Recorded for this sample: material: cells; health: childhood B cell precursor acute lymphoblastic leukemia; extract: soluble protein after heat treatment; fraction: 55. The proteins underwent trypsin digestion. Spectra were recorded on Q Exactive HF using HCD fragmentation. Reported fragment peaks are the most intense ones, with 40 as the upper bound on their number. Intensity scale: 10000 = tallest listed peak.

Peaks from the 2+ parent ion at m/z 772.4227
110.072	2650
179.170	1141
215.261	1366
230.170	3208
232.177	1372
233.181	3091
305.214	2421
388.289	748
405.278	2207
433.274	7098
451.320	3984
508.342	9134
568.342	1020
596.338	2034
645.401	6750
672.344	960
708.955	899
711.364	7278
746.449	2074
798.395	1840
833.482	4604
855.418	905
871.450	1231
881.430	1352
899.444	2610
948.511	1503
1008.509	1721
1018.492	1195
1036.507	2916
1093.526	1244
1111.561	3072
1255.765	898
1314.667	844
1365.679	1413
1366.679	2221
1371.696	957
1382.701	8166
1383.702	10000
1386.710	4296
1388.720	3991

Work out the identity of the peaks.
y1 = 451.320 | y2 = 508.342 | y3 = 645.401 | y4 = 746.449 | y5 = 833.482 | y6 = 948.511 | b1 = 433.274 | b2 = 596.338 | b3 = 711.364 | b4 = 798.395 | b5 = 899.444 | b6 = 1036.507 | b7 = 1093.526 | b5-H2O = 881.430 | b6-H2O = 1018.492 | a1 = 405.278 | a2 = 568.342 | a5 = 871.450 | a6 = 1008.509 | immonium H = 110.072 | whole tag = 305.214

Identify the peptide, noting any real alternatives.
(tmtpro)-QYDSTHGK(tmtpro) - 99%

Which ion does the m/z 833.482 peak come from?
The signal at m/z 833.482 corresponds to y5, namely the last 5 residues (STHGK), charge 1+.